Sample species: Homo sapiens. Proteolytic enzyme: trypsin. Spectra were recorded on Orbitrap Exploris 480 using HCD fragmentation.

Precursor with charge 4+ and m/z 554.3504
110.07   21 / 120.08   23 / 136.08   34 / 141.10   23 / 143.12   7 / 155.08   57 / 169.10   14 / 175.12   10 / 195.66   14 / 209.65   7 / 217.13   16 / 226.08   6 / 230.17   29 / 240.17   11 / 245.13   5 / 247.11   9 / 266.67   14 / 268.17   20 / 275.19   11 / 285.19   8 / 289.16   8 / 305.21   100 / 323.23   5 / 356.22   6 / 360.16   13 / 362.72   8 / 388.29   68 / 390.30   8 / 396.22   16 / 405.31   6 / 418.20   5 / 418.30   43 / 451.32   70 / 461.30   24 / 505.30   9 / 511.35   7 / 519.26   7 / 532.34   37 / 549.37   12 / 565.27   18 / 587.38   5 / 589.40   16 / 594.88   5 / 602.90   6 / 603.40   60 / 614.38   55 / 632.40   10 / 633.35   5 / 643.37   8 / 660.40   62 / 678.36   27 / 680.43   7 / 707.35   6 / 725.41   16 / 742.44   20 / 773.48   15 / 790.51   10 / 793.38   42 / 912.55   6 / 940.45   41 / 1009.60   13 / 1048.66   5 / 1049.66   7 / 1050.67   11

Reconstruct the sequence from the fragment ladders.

Neutral precursor mass: 2213.372 Da, from m/z 554.3504 at charge 4+.

y series (read from the C-terminus; start 19.018, water plus a proton):
y1 451.32: +432.30 = K(+304.21)
y2 614.38: +163.06 = Y
y3 742.44: +128.06 = Q
y5 912.55: +170.11 = a gap, perhaps A + V, or G + L/I
y6 1009.60: +97.05 = P
Going from the last y ion to the whole peptide (MH+): 1204.78 = a stretch of undetermined residues

b series, reading in from the N-terminus, initial value a proton (1.007):
b1 418.30: +417.29 = L/I with the terminal +304.21
b2 532.34: +114.04 = N
b3 660.40: +128.06 = Q
b4 773.48: +113.08 = L/I

Across the two ladders, b 773.48 to the complement of y 1009.60: 432.31 = K(+304.21)

What the steps support is [TMTpro]-LNQLK[TMTpro]P[170.11]QYK[TMTpro]; they leave the rest open. L is written for L/I.

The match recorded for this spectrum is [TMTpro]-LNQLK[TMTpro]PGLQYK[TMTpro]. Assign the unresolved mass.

GL accounts for the 170.11 gap (calc. 170.106).
The peptide's calculated mass is 2213.372 Da.

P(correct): 99%
Peak annotations:
tag ion 305.21
y1 451.32
b3 660.40
b5 2+ 603.40
y2 614.38
b1 418.30
b2 532.34
imm Y 136.08
internal PGL 268.17
y3 742.44
internal PGLQ 396.22
y3-NH3 725.41
b4 773.48
y6 1009.60
a3 632.40
y6 2+ 505.30
a1 390.30
b3-NH3 643.37
b7 2+ 680.43
y5 912.55
b5-NH3 2+ 594.88
internal K[TMTpro]PG 587.38